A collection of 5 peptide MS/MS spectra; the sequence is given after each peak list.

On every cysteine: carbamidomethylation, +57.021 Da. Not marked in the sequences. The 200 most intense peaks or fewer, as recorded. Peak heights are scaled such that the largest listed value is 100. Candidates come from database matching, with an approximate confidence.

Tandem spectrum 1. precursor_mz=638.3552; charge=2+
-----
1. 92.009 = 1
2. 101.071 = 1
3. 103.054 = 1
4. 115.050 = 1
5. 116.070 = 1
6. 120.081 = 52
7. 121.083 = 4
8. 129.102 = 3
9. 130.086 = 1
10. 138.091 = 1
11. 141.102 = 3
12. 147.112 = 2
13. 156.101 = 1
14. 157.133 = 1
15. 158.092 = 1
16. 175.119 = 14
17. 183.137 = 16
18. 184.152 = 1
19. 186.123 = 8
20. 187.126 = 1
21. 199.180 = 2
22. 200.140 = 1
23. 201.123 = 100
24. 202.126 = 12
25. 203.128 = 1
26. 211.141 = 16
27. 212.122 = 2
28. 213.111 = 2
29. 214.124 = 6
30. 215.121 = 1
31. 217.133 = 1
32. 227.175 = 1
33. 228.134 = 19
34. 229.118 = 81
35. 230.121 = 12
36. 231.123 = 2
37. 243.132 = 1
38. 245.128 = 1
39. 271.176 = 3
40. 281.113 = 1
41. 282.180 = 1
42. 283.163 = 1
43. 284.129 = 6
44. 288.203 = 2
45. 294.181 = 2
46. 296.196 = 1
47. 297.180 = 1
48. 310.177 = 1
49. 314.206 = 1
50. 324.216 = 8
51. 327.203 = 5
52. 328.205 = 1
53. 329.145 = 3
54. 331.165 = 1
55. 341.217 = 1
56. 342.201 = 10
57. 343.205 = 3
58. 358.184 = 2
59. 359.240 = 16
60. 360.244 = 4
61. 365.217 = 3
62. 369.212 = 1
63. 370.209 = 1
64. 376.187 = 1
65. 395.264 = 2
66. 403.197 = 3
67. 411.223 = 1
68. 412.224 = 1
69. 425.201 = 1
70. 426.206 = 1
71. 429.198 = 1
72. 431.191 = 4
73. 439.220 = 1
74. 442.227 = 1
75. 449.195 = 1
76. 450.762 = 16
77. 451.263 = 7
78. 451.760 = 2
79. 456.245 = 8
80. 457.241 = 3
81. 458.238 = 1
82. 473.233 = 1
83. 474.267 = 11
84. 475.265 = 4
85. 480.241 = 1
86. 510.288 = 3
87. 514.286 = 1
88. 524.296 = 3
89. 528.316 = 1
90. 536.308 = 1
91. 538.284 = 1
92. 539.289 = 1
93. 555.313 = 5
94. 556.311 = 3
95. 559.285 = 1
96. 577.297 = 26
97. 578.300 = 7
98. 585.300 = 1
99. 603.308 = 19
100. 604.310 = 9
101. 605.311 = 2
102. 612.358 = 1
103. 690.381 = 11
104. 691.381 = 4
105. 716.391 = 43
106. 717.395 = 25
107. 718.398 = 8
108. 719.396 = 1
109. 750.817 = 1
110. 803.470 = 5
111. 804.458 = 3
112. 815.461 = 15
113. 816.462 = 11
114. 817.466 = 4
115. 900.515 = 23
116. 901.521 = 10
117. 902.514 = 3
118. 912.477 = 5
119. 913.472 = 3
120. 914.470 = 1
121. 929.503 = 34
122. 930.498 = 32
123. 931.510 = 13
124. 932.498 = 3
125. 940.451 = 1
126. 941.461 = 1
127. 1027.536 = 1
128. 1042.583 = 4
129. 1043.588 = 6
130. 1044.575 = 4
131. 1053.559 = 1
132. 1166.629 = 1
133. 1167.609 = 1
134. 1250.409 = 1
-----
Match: DLFPLLPDAFK 0.99
Peak labels:
a2	201.123
b2	229.118
imm. F	120.081
y5	577.297
y8	900.515
y8 2+	450.762
b2 iso1	230.121
a2 iso1	202.126
y6	690.381
y8 iso1	901.521
y5 iso1	578.300
y8 2+ iso1	451.263
y7	803.470
imm. F iso1	121.083
y6 iso1	691.381
internal-PDAF	431.191
y3	365.217
y9 2+	524.296
y1-H2O	129.102
y2	294.181
internal-LL-CO	199.180
y1	147.112
y8 2+ iso2	451.760
b2 iso2	231.123
internal-PLLPD	536.308
internal-FP-CO	217.133
y1-NH3	130.086
internal-LL	227.175
internal-FP	245.128
a2 iso2	203.128
y5-H2O	559.285
y4	480.241
b3	376.187

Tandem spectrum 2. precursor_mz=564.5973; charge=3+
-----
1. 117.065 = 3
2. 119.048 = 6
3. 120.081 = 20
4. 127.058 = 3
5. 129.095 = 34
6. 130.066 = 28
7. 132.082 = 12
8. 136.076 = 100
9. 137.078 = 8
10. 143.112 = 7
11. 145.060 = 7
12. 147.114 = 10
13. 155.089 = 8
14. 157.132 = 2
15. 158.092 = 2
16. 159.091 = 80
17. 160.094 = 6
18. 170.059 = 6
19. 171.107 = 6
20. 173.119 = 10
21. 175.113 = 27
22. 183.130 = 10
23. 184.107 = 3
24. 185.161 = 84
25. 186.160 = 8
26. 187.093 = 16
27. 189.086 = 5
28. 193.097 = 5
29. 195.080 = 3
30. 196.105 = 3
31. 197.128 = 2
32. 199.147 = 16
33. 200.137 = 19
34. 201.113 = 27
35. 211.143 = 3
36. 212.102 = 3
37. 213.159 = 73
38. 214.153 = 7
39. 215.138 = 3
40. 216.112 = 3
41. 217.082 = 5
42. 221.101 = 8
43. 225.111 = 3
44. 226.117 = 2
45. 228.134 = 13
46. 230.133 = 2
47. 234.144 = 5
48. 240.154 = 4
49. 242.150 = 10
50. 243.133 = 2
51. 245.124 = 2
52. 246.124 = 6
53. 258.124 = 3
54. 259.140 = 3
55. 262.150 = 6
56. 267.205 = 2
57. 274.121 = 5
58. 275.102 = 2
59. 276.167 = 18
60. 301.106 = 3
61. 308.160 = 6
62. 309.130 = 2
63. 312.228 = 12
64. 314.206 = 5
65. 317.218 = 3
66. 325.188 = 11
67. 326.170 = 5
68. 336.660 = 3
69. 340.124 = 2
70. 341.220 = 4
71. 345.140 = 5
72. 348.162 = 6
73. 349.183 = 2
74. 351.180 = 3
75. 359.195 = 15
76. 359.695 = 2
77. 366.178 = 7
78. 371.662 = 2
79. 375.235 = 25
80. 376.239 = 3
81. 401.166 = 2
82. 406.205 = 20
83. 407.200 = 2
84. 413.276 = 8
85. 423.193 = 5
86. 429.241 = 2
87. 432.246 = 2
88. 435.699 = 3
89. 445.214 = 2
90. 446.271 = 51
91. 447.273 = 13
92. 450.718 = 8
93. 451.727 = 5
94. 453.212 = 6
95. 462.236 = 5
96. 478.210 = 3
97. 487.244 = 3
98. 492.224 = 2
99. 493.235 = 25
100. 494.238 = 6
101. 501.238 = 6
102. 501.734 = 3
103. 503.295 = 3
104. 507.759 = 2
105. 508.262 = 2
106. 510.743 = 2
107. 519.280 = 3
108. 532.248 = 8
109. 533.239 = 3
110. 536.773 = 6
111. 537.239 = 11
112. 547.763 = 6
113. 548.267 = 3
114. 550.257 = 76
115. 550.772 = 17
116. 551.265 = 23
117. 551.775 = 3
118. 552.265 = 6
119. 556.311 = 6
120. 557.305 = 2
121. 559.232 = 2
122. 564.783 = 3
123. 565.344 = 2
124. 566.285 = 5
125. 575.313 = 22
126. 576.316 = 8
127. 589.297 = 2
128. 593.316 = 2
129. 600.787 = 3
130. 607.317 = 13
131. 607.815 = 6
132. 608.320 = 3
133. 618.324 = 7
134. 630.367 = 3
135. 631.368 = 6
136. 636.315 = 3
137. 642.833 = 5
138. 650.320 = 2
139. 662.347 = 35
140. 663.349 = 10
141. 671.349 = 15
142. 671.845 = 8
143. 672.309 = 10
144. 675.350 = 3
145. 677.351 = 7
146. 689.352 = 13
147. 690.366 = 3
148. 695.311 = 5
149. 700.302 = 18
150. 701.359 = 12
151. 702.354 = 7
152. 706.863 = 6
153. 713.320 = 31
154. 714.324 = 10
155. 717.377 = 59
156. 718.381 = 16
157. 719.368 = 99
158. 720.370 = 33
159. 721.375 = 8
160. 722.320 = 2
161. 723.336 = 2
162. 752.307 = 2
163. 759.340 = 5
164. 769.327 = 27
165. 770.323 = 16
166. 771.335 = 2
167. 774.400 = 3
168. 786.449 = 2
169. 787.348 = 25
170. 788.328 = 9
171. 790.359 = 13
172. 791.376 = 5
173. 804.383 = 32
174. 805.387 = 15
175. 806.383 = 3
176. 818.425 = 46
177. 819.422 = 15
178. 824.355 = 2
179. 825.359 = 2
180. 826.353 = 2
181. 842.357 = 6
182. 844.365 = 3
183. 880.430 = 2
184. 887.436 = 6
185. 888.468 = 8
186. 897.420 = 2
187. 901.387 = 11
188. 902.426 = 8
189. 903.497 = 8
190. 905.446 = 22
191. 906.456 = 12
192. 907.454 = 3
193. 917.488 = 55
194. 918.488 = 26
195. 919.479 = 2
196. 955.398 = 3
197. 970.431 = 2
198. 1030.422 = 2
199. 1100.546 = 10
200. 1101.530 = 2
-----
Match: LDHGNYSWGSEAVTR 0.99
Peak labels:
imm. Y	136.076
y7	719.368
imm. W	159.091
y4	446.271
y6	662.347
y7 iso1	720.370
b7-H2O	769.327
b7	787.348
y3	375.235
y5	575.313
y8	905.446
y2	276.167
b6	700.302
b7-H2O iso1	770.323
y4 iso1	447.273
y8 iso1	906.456
y7-H2O	701.359
b5	537.239
y6 iso1	663.349
a6	672.309
imm. Y iso1	137.078
y5 iso1	576.316
y7 iso2	721.375
y7-NH3	702.354
b3	366.178
imm. W iso1	160.094
y8-H2O	887.436
b3-H2O	348.162
b14 2+	759.340
b4	423.193
internal-GSEA	345.140
y2-NH3	259.140
b4 2+	212.102
b8-H2O	955.398
y7-H2O 2+	351.180
b8-H2O 2+	478.210
y3 iso1	376.239
y8 iso2	907.454
b9	1030.422
y5-H2O	557.305
y4-NH3	429.241
y13-H2O 2+	723.336
b10 2+	559.232
y1-NH3	158.092
internal-HGN	309.130

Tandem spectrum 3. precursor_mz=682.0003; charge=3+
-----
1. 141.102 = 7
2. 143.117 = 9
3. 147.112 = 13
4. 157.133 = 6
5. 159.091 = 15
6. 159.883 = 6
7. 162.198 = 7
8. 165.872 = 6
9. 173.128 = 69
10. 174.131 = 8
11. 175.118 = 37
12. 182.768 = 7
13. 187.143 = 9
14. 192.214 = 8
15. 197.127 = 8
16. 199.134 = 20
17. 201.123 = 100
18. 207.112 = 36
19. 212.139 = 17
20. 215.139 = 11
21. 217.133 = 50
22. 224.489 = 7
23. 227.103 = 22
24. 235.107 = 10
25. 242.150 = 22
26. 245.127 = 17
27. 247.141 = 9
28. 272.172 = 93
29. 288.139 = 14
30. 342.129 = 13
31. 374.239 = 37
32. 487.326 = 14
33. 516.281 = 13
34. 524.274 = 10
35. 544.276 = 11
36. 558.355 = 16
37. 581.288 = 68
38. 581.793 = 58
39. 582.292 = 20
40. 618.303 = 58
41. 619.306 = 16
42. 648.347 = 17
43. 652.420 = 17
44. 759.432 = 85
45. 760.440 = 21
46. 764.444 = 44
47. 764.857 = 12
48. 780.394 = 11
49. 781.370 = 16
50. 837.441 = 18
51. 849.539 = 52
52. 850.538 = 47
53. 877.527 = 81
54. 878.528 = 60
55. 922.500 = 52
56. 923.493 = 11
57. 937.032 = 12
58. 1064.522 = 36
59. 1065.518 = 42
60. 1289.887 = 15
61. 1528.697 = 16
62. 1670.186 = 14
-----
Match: SLAPFPEGCYYSNALGGLK 0.90
Peak labels:
b2	201.123
y8	759.432
a2	173.128
y9	922.500
y4	374.239
internal-ALG	242.150
y8 iso1	760.440
y14	1528.697
y6	558.355
y5	487.326
b5	516.281
y1	147.112
y14 2+	764.857
a2 iso1	174.131

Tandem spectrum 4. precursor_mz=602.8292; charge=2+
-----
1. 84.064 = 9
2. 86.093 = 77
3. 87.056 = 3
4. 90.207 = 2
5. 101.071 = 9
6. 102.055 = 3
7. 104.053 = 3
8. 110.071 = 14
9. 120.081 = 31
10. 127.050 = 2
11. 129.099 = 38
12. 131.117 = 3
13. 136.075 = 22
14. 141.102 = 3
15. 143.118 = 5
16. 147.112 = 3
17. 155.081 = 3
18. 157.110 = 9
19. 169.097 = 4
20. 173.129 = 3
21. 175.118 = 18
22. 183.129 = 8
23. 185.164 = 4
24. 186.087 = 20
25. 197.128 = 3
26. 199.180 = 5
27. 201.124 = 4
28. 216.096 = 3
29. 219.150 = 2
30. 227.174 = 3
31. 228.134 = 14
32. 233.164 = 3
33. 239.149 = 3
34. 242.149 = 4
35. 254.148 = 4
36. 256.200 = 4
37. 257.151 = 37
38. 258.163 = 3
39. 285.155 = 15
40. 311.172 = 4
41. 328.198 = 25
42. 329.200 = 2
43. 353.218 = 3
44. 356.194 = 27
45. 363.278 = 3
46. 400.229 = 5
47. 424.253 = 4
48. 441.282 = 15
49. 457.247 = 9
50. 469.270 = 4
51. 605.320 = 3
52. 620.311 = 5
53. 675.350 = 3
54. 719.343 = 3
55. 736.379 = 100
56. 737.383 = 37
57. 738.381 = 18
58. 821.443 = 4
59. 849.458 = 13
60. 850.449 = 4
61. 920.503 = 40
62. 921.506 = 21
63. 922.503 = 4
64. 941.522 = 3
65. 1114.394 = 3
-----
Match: GAGVAIPMFSVR 0.90
Peak labels:
y6	736.379
y8	920.503
y6 iso1	737.383
imm. F	120.081
b5	356.194
a5	328.198
y8 iso1	921.506
b3	186.087
y6 iso2	738.381
y1	175.118
a6	441.282
b4	285.155
internal-AGV	228.134
y7	849.458
a2	101.071
y8 iso2	922.503
b6	469.270
y6-NH3	719.343
imm. M	104.053
a5 iso1	329.200

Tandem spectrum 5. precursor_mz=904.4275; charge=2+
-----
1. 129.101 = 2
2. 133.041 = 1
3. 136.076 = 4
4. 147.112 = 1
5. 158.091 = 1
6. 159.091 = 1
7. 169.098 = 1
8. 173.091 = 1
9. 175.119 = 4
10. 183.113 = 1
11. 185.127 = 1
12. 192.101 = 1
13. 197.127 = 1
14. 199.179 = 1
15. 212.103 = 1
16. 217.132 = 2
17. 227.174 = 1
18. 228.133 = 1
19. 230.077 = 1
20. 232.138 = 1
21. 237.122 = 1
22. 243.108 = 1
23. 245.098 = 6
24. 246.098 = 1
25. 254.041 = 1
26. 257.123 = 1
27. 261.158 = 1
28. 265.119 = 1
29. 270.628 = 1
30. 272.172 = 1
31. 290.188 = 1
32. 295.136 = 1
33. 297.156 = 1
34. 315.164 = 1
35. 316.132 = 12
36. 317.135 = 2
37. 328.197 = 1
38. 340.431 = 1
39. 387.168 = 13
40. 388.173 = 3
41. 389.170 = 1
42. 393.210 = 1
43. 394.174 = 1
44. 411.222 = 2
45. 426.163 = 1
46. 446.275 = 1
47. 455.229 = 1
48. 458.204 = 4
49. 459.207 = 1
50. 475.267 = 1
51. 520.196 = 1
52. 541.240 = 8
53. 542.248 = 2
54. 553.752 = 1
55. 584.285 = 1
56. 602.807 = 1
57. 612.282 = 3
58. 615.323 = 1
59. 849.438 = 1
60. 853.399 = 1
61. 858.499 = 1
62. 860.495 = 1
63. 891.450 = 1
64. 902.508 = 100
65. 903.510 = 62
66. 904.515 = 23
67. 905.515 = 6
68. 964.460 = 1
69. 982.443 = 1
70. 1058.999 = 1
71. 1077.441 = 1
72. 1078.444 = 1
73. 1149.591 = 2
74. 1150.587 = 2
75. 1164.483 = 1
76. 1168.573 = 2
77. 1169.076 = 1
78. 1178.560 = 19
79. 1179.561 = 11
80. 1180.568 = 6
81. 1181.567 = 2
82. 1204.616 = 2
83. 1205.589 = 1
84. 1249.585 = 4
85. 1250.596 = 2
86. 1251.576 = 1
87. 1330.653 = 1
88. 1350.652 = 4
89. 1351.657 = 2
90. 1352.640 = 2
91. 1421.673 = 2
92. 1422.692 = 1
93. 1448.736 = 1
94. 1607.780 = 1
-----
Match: (ac)-AMAAATAPVESVQCFGR 0.90
Peak labels:
y10	1178.560
b4	387.168
b3	316.132
y10 iso1	1179.561
b6-H2O	541.240
y10 iso2	1180.568
b2	245.098
b5	458.204
y12	1350.652
y11	1249.585
y1	175.119
b7-H2O	612.282
b4 iso1	388.173
y11 iso1	1250.596
y13	1421.673
b6-H2O iso1	542.248
b3 iso1	317.135
y12 iso1	1351.657
y10 iso3	1181.567
internal-SVQ-H2O	297.156
y8	982.443
y7	853.399
y1-NH3	158.091
b5 iso1	459.207
internal-SVQ	315.164
y2	232.138
imm. C(cam)	133.041

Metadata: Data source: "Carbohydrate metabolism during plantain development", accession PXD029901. The sample analysed here came from Musa AAB Group. Sample conditions: material: fruit pulp; extract: phenol extraction, ammonium acetate precipitation, tryptic digest. The digest was prepared with trypsin. Instrument | Q Exactive.